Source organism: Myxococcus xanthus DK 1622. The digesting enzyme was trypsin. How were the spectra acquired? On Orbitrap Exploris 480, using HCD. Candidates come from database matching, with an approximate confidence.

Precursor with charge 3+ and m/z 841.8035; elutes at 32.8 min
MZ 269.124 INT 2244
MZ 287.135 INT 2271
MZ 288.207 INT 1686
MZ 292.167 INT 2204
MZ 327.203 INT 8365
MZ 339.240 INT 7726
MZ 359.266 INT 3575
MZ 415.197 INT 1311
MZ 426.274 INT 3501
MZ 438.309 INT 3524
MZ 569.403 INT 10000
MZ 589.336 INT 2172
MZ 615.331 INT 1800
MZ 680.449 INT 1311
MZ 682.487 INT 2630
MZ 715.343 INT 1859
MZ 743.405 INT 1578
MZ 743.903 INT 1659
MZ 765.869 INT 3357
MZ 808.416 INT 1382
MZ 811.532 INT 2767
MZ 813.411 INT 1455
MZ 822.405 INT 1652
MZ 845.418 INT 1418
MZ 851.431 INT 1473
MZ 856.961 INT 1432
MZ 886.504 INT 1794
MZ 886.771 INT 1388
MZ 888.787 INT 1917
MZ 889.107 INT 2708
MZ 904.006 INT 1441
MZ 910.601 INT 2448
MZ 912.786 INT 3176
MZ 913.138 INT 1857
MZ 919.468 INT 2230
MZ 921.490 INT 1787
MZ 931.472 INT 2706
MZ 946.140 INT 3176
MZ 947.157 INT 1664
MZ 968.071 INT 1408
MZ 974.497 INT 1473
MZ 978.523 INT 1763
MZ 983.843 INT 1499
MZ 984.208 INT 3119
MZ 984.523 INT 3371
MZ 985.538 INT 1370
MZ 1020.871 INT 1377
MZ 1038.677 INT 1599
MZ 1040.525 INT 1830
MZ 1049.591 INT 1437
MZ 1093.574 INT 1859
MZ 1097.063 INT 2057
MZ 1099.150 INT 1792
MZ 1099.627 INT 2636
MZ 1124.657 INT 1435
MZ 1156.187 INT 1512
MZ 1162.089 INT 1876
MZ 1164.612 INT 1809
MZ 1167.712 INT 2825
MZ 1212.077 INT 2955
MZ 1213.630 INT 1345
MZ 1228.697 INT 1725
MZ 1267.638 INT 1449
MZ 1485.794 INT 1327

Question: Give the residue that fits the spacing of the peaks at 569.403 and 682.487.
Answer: The distance between the peaks is 113.084, which fits the residue mass of leucine or isoleucine (L/I), 113.084.

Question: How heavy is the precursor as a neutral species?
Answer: Evaluating 3 × (m/z − 1.00728) gives 2522.389 Da.

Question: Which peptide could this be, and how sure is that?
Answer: VNIVYKPATGNAQEQVELPLKVL 0.90

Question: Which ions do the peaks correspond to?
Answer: 327.203 b3, 339.240 int PLK, 359.266 y3, 426.274 b4, 438.309 int PLKV, 569.403 y5, 589.336 b5, 682.487 y6, 811.532 y7, 856.961 b16++, 904.006 y17++, 910.601 y8, 921.490 b17++, 1038.677 y9, 1049.591 y19++, 1167.712 y10, 1485.794 b14

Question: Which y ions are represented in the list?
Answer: y3, y5, y6, y7, y8, y9, y10, y17 and y19.